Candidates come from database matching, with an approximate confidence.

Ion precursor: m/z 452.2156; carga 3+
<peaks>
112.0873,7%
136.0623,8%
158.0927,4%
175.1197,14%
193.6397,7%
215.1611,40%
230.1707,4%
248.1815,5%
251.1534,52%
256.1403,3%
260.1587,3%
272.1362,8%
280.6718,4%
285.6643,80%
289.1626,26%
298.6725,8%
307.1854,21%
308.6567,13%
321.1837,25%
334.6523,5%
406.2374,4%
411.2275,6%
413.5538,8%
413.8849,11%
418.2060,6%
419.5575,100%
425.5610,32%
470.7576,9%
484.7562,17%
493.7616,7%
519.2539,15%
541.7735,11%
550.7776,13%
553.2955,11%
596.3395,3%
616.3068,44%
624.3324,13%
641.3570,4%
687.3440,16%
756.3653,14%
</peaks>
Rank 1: (tmt)-RDS(ph)APTENR
Confidence in the match: 99%
Mods: a TMT 6/10/11-plex tag on the N-terminus and phosphorylation on S3 | Molecular formula: C48[13C]4H89N17[15N]O22P | Theoretical neutral mass: 1353.6241 Da | Explained intensity: 69% | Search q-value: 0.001 | Source protein: Rho guanine nucleotide exchange factor 18 (ARHGEF18, Q6ZSZ5) | Observed mass: 1353.625 Da
Assigned peaks: 112.0873 -> immonium R-NH3; 158.0927 -> y1-NH3; 175.1197 -> y1; 193.6397 -> b1++; 230.1707 -> tag ion; 251.1534 -> b2++; 272.1362 -> y2-NH3; 285.6643 -> b3-H3PO4++; 289.1626 -> y2; 308.6567 -> y5++; 321.1837 -> b4-H3PO4++; 334.6523 -> b3++; 418.2060 -> y3; 419.5575 -> precursor-H3PO4+++; 484.7562 -> b7-H3PO4++; 519.2539 -> y4; 541.7735 -> b8-H3PO4++; 616.3068 -> y5; 641.3570 -> b4-H3PO4; 687.3440 -> y6; 756.3653 -> y7-H3PO4

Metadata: Taxon: Homo sapiens. Recorded for this sample: strain: NCI-H1155; material: cells; health: lung cancer cell line; dose: 1 µM; time: 3 h; extract: IMAC phosphopeptide enrichment; tmt channels: DMSO vehicle, foretinib, cabozantinib (duplicates each). The sample was digested using trypsin. MS/MS acquired on Q Exactive.